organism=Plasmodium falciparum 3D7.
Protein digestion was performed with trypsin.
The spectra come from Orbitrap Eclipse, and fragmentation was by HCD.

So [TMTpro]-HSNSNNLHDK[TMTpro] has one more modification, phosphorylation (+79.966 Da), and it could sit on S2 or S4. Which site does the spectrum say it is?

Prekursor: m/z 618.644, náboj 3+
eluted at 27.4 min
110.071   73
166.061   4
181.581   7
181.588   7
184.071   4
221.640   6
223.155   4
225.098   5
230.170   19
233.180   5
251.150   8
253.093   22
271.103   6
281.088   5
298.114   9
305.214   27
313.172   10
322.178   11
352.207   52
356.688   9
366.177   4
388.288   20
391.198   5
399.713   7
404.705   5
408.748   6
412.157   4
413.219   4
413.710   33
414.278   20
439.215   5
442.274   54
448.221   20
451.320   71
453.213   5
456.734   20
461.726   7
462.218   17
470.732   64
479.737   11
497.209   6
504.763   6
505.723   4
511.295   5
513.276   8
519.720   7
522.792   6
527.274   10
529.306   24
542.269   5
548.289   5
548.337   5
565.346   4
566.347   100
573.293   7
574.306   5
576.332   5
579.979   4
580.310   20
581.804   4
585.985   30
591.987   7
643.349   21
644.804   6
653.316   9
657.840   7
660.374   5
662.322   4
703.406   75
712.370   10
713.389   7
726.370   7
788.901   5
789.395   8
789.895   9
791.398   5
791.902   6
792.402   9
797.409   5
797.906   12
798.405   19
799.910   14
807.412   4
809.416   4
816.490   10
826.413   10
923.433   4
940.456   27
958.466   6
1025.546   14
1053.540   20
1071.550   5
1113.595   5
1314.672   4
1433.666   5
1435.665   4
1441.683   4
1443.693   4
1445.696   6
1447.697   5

Judged by b3 2+ at 322.178, b2 at 529.306 and b3 at 643.349, the fit is to S4 and not to S2. Site = S4; peptide = [TMTpro]-HSNS[Phospho]NNLHDK[TMTpro].

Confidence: high
Labelled peaks: 110.071 is Imm-H, 221.640 is b1 2+, 223.155 is internal-LH-CO, 225.098 is internal-HD-CO, 251.150 is internal-LH, 253.093 is internal-HD, 305.214 is whole tag, 313.172 is b3-H2O 2+, 322.178 is b3 2+, 352.207 is y3 2+, 356.688 is b4-H3PO4 2+, 366.177 is internal-LHD, 408.748 is y4 2+, 413.710 is b5-H3PO4 2+, 414.278 is a1, 442.274 is b1, 451.320 is y1, 470.732 is b6-H3PO4 2+, 511.295 is b2-H2O, 519.720 is b6 2+, 522.792 is y6 2+, 527.274 is b7-H3PO4 2+, 529.306 is b2, 548.337 is y2-H2O, 566.347 is y2, 585.985 is precursor-H3PO4 3+, 643.349 is b3, 653.316 is b9-H3PO4 2+, 657.840 is y9-H3PO4 2+, 703.406 is y3, 712.370 is b4-H3PO4, 816.490 is y4, 826.413 is b5-H3PO4, 940.456 is b6-H3PO4, 1053.540 is b7-H3PO4, 1113.595 is y7-H3PO4, 1314.672 is y9-H3PO4